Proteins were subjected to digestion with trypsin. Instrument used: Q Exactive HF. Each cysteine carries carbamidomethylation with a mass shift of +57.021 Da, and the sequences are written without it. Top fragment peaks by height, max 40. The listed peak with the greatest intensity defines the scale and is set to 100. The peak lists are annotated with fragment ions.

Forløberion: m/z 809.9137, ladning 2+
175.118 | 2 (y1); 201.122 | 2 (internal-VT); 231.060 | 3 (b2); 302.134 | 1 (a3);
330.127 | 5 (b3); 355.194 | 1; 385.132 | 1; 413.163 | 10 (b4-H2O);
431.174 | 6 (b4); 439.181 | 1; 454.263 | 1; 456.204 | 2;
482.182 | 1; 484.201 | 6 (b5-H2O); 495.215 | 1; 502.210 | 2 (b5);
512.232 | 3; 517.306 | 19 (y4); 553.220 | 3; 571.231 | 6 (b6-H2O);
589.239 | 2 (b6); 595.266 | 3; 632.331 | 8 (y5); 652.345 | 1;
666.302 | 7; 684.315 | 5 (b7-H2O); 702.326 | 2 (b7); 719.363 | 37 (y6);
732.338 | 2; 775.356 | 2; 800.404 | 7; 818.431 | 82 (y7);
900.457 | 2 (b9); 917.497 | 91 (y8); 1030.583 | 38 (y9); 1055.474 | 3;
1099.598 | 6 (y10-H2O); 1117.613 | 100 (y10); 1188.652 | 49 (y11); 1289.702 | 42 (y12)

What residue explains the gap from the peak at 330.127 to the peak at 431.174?
The separation is 101.047, consistent with threonine (T) at residue mass 101.048.

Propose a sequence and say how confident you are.
#1 DDVTASLVVSDQTLR: 0.99